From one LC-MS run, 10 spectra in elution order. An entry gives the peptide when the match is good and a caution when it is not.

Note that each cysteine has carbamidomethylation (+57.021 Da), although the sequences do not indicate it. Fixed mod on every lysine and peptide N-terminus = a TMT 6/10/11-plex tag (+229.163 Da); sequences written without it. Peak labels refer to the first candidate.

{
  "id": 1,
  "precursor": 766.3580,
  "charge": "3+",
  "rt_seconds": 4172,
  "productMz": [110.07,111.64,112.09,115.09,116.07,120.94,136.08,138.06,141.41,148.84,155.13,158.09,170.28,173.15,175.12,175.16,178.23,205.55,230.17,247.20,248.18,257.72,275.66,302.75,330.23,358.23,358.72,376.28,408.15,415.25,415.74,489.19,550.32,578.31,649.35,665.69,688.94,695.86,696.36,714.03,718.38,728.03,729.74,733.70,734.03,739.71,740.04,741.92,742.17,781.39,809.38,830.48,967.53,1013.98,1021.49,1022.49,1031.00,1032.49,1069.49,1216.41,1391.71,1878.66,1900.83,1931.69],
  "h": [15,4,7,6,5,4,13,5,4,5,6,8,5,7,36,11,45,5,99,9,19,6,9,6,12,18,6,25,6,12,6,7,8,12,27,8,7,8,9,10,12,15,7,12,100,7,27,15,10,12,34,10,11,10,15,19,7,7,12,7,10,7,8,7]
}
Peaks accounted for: 110.07 imm(H), 112.09 imm(R-NH3), 136.08 imm(Y), 158.09 y1-NH3, 175.12 y1, 230.17 cleaved tag, 330.23 a1, 358.23 b1, 358.72 y4-H3PO4++, 415.25 b2, 415.74 y5-H3PO4++, 550.32 a3, 578.31 b3, 649.35 b4, 695.86 y9-H3PO4++, 696.36 y9-H3PO4++ isotope, 733.70 precursor-H3PO4+++, 781.39 a5, 809.38 b5, 830.48 y5-H3PO4, 967.53 y6-H3PO4, 1069.49 b7
Rank 1: QGYACPYYHNS(ph)KDR [confident, 99%]

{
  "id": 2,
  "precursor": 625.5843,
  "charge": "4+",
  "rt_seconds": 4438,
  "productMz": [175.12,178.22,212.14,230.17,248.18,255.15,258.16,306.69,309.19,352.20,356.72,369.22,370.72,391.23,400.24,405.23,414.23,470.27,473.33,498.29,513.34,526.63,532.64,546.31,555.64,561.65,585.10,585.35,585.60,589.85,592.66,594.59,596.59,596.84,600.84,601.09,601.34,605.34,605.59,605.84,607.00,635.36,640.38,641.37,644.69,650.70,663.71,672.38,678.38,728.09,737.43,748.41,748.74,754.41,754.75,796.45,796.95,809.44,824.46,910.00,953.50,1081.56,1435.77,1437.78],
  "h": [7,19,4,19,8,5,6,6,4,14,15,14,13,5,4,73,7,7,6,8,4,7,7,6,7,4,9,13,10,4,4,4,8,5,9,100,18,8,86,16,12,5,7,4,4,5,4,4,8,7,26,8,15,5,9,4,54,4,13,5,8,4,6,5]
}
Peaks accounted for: 175.12 y1, 230.17 cleaved tag, 255.15 y2-NH3, 258.16 b2++, 306.69 b3++, 352.20 y3-NH3, 369.22 y3, 370.72 b4++, 405.23 b5-H3PO4++, 470.27 y4, 498.29 b2-NH3, 601.09 precursor-H3PO4++++, 601.34 precursor-H3PO4++++ isotope, 640.38 y6, 737.43 y7, 796.95 y13++, 809.44 b5-H3PO4, 824.46 y8, 910.00 b13-H3PO4++, 953.50 y9, 1081.56 y10
Rank 1: ERPQS(ph)PGKQESPGITPPR [confident, 99%]

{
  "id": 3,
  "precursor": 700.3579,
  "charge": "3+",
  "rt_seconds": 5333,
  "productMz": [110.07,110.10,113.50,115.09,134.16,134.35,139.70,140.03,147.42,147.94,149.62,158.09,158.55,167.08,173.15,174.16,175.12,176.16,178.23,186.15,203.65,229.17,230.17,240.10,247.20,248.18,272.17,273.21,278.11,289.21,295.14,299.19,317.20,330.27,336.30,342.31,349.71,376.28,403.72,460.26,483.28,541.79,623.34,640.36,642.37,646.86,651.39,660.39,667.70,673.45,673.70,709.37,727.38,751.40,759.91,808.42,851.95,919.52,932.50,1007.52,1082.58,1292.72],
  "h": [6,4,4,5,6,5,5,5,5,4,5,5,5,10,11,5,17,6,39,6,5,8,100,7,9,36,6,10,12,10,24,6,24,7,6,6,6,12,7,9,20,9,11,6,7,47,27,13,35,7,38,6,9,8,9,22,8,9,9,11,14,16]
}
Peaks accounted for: 158.09 y1-NH3, 175.12 y1, 230.17 cleaved tag, 289.21 a1, 317.20 b1, 460.26 y6++, 483.28 b3-H3PO4, 541.79 y7++, 646.86 y9++, 667.70 precursor-H3PO4+++, 709.37 b5-H3PO4, 751.40 y11-NH3++, 759.91 y11++, 919.52 y6, 1082.58 y7, 1292.72 y9
Rank 1: SPS(ph)PEPIYNSEGKR [probable, 85%]; or none of these [unlikely, 15%]

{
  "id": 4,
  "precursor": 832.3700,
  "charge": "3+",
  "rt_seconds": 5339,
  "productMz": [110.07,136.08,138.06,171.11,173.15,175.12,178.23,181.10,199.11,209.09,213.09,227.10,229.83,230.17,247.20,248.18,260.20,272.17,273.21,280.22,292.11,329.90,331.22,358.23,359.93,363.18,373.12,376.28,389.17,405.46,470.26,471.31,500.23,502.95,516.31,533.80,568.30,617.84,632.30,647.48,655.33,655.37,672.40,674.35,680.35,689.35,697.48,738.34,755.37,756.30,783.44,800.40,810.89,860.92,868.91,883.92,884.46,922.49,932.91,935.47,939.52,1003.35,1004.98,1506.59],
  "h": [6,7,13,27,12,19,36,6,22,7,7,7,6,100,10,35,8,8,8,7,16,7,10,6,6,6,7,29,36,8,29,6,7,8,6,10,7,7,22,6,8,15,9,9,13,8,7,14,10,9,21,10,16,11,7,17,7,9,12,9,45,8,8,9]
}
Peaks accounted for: 230.17 cleaved tag, 292.11 y3, 358.23 b1, 373.12 internal PDC, 389.17 y4, 470.26 b7-H3PO4++, 632.30 b9++, 655.37 b4-NH3, 672.40 b4, 689.35 b11-H3PO4++, 738.34 b11++, 883.92 b14-H3PO4++, 932.91 b14++, 939.52 b7-H3PO4, 1004.98 b16-H3PO4++
Rank 1: QSARPST(ph)PEPDCTQLEPTGD [possible, 55%]; or QSARPS(ph)TPEPDCTQLEPTGD [unlikely, 30%]

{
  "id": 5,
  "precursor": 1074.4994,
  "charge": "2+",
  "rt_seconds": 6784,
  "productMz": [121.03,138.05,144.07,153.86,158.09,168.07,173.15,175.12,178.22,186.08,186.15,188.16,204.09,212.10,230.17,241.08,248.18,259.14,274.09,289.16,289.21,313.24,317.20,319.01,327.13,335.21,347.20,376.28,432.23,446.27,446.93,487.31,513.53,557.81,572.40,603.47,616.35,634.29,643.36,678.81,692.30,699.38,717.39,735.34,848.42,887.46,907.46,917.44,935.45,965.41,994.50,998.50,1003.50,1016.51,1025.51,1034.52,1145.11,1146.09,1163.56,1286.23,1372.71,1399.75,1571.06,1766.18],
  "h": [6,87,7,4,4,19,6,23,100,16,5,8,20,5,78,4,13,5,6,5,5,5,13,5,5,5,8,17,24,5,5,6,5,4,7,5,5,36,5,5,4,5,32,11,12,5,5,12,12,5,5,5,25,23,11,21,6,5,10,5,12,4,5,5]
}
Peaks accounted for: 158.09 y1-NH3, 175.12 y1, 230.17 cleaved tag, 259.14 y2-NH3, 289.21 a1, 317.20 b1, 347.20 y3, 432.23 b2, 446.27 y4, 634.29 b4, 699.38 y7-H2O, 717.39 y7, 735.34 b5, 848.42 b6, 887.46 y9-H3PO4, 907.46 a7, 917.44 b7-H2O, 935.45 b7, 1016.51 b8-H2O, 1025.51 precursor-H3PO4++, 1034.52 b8, 1163.56 b9
Rank 1: SDSDTLSVETS(ph)PSSVATR [probable, 90%]

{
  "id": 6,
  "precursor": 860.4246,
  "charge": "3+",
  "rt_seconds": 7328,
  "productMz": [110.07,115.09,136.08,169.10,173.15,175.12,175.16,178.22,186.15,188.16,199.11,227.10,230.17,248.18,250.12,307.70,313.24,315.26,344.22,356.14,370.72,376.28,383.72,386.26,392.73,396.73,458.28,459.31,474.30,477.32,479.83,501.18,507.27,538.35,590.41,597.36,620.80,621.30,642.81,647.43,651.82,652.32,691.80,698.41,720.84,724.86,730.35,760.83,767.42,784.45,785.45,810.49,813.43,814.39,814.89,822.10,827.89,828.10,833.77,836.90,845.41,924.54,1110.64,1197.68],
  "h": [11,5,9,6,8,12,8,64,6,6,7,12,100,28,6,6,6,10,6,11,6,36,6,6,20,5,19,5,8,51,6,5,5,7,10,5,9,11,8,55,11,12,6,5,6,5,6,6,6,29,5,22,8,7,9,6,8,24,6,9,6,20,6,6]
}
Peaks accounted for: 136.08 imm(Y), 230.17 cleaved tag, 307.70 b3++, 315.26 a1, 376.28 y1, 392.73 b5-H3PO4++, 458.28 b2, 459.31 y2-H2O, 477.32 y2, 501.18 internal PCQD, 590.41 y3, 597.36 b3-NH3, 642.81 b9-H3PO4++, 647.43 y4, 691.80 b9++, 698.41 b4-NH3, 784.45 b5-H3PO4, 810.49 y5, 924.54 y6, 1110.64 y8
Rank 1: LDRTS(ph)PCQDSSVNYGITK [probable, 95%]

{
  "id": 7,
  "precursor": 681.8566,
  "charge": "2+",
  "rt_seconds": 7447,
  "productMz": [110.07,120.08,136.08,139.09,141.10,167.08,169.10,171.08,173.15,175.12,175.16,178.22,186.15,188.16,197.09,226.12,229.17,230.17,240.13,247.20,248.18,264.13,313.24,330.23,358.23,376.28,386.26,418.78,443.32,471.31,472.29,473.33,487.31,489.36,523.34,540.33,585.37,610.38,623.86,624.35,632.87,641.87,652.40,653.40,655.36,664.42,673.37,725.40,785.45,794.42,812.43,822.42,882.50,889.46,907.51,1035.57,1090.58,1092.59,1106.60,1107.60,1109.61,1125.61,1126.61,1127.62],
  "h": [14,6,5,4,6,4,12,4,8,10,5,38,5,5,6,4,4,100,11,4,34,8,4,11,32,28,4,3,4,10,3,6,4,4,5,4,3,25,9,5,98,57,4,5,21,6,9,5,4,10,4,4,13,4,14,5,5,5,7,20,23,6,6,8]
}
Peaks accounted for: 120.08 imm(F), 230.17 cleaved tag, 330.23 a1, 358.23 b1, 376.28 y1, 443.32 a2, 471.31 b2, 523.34 y2, 540.33 b3-H3PO4, 610.38 y3, 632.87 precursor-H3PO4++, 655.36 b4-H3PO4, 725.40 y4, 794.42 y5-H3PO4, 889.46 b6-H3PO4, 907.51 y6-H3PO4
Rank 1: QLS(ph)DSFK [confident, 99%]

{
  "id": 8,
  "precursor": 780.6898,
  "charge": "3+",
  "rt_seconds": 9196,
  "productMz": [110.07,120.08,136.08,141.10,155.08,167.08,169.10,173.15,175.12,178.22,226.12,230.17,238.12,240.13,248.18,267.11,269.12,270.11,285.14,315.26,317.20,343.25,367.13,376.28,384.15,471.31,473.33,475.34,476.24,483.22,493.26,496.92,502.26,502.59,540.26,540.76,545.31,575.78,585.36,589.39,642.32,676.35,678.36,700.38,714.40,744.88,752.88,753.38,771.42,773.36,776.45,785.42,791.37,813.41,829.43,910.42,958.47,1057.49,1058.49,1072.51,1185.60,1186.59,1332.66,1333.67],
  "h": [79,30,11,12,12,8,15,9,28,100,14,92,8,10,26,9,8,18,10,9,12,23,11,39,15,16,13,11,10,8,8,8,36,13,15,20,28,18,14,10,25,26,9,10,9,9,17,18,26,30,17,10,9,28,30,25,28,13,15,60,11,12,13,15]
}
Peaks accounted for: 110.07 imm(H), 120.08 imm(F), 175.12 y1, 230.17 cleaved tag, 315.26 a1, 343.25 b1, 471.31 b2, 502.26 y4, 585.36 b3, 642.32 y6-H3PO4, 714.40 b4, 773.36 y7-H3PO4, 829.43 b5, 910.42 y8-H3PO4, 958.47 b6, 1057.49 y9-H3PO4, 1058.49 y9-H3PO4 isotope, 1072.51 b7, 1185.60 b8, 1186.59 b8 isotope, 1332.66 b9, 1333.67 b9 isotope
Rank 1: LQNEDENIFHMAS(ph)PTER [confident, 99%]

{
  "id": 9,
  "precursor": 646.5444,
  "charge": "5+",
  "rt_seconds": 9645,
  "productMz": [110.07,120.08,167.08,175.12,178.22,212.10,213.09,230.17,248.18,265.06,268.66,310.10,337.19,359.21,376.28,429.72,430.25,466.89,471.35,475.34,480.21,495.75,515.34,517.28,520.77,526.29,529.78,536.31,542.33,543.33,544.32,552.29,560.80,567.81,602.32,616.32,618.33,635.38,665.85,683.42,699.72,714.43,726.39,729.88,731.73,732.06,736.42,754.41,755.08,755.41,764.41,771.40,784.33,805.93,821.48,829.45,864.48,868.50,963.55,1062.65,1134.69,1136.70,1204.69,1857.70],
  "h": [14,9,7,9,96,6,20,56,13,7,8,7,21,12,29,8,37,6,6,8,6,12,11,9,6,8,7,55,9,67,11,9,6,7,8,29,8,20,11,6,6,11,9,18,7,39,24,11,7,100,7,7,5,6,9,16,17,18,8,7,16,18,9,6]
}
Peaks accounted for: 110.07 imm(H), 213.09 internal PD, 230.17 cleaved tag, 265.06 internal PS(ph), 268.66 y2++, 359.21 b1, 376.28 y1, 430.25 b2, 471.35 internal KL, 515.34 a3, 536.31 y2, 543.33 b3, 635.38 y3, 699.72 y14+++, 736.42 y4, 755.41 b5, 864.48 y5, 868.50 b6, 963.55 y6, 1204.69 y8
Rank 1: EALPDLPS(ph)PDADHKLQVQTVCK [confident, 99%]

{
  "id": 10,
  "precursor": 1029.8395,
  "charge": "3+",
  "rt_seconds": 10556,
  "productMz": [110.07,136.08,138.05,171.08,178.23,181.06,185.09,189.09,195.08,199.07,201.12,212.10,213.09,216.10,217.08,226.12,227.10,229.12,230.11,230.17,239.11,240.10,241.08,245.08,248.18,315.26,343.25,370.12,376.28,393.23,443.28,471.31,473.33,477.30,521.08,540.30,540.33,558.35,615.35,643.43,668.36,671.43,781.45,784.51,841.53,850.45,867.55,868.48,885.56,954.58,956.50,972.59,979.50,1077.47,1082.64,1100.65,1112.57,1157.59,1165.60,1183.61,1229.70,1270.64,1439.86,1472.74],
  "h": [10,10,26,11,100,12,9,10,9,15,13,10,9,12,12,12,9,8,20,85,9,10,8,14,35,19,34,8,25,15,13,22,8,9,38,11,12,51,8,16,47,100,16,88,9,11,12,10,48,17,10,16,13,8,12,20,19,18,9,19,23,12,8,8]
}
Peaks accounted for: 171.08 internal TS-H2O, 185.09 internal SP, 189.09 internal TS, 201.12 internal SL, 212.10 internal TQ-H2O, 216.10 internal QS, 229.12 internal EV, 230.11 internal TQ, 230.17 cleaved tag, 315.26 a1, 343.25 b1, 471.31 b2, 540.33 b3-H2O, 558.35 b3, 643.43 a4, 671.43 b4, 784.51 b5, 867.55 b6-H2O, 885.56 b6, 954.58 b7-H2O, 972.59 b7, 1082.64 b8-H2O, 1100.65 b8, 1157.59 b20-H3PO4++, 1183.61 y11-H3PO4, 1229.70 b9, 1270.64 y12-H3PO4, 1472.74 y14-H3PO4
Rank 1: LQSLLTSQENSSTTSPARNS(ph)LTQEVS [possible, 60%]; or LQSLLTSQENSSTTS(ph)PARNSLTQEVS [unlikely, 20%]; or LQSLLTSQENSSTTSPARNSLT(ph)QEVS [unlikely, 5%]

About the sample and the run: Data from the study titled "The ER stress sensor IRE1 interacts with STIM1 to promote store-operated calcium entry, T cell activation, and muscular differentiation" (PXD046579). Taxonomy: Mus musculus. Recorded for this sample: strain: mouse embryonic fibroblasts; material: cells; medium: 25 mM glucose medium; extract: Fe-NTA phosphopeptide enrichment; mixed genotypes: IRE1 knockout and IRE1 knockout with IRE1-HA re-expression. Digestion enzyme: trypsin. The instrument was Orbitrap Fusion Lumos, and the fragmentation method was HCD.